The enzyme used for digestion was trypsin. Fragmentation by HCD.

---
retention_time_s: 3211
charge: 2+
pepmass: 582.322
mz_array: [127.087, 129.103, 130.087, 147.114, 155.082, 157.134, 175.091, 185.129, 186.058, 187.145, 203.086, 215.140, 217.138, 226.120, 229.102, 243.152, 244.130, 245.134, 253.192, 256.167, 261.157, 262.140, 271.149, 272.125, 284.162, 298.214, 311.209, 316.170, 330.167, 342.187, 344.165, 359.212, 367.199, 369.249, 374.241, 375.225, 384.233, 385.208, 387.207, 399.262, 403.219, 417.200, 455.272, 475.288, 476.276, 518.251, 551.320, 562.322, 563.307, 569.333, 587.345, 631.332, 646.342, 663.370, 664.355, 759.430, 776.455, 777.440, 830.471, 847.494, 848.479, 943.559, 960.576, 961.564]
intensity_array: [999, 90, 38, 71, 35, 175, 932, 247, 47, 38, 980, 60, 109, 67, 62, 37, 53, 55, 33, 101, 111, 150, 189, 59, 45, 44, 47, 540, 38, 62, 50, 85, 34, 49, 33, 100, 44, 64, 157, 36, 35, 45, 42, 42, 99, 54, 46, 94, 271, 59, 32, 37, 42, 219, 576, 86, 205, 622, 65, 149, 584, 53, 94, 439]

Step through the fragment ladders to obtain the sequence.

The 2+ precursor ion, m/z 582.322, has neutral mass 1162.629 Da.

For the y series, read from the C-terminus and start from water plus a proton (19.018):
y1 147.114: +128.096 = K
y2 262.140: +115.026 = perhaps D
y3 375.225: +113.085 = L/I
y4 476.276: +101.051 = T
y5 563.307: +87.031 = S
y6 664.355: +101.048 = T
y7 777.440: +113.085 = L/I
y8 848.479: +71.039 = A
y9 961.564: +113.085 = L/I
Remainder from the last y ion to MH+: 202.07 = a gap that may be A + M, or D + S (this step gives no order)

With a proton (1.007) as the starting point, the b ladder from the N-terminus reads:
b2 203.086: +202.079 = a gap that may be A + M, or D + S, or T + T (this step gives no order)
b3 316.170: +113.084 = L/I
b4 387.207: +71.037 = A

Partial sequence: <gap 202.079>LALTSTL<gap 115.026>K. Any L could be I.

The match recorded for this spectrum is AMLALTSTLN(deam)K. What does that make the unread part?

202.079 Da is AM, whose residues add up to 202.078.
115.026 Da is N(deam), whose residues add up to 115.027.
Calculated mass 1162.627 Da; observed 1162.629 Da.

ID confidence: 0.99
Interpreted peaks:
- y1-H2O, 129.103
- y1-NH3, 130.087
- y1, 147.114
- LA-CO internal, 157.134
- a2, 175.091
- LA internal, 185.129
- LT-CO internal, 187.145
- b2, 203.086
- LT internal, 215.140
- ML-CO internal, 217.138
- y2-H2O, 244.130
- ML internal, 245.134
- y2, 262.140
- LAL internal, 298.214
- b3, 316.170
- TLN(deam) internal, 330.167
- a4, 359.212
- y3, 375.225
- b4, 387.207
- LALT internal, 399.262
- LTST internal, 403.219
- STLN(deam) internal, 417.200
- y4, 476.276
- y5, 563.307
- y6-H2O, 646.342
- y6, 664.355
- y7-H2O, 759.430
- y7, 777.440
- y8-H2O, 830.471
- y8, 848.479
- y9-H2O, 943.559
- y9, 961.564